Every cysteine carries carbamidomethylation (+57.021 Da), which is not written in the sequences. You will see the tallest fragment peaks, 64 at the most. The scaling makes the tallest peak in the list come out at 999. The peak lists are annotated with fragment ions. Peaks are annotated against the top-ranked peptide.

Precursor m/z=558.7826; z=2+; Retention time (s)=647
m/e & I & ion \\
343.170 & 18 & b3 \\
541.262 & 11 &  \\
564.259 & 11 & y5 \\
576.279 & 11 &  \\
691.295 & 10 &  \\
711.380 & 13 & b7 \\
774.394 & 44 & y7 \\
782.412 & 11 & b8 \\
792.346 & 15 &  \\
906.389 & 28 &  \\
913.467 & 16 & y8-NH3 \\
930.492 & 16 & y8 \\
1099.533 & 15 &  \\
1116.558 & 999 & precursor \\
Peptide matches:
  GERPLASACR (highly likely)
Elemental formula: C44H77N17O15S; Mass error: +0.1 ppm; Protein: RHH DNA-binding protein (CCNA_01597, A0A0H3C8C6); Protein positions: 51-60; Observed mass: 1115.551 Da; Residues the ladder does not order: G1-E2, P4-L5, A6-S7, C9-R10

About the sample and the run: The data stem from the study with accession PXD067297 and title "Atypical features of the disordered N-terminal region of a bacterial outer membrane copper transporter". The sample under study is from Caulobacter vibrioides NA1000. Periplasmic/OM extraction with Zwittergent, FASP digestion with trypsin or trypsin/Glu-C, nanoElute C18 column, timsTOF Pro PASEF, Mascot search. Conditions of this sample: strain: NA1000; medium: PYE. Proteins were proteolysed with trypsin. Instrument | timsTOF Pro.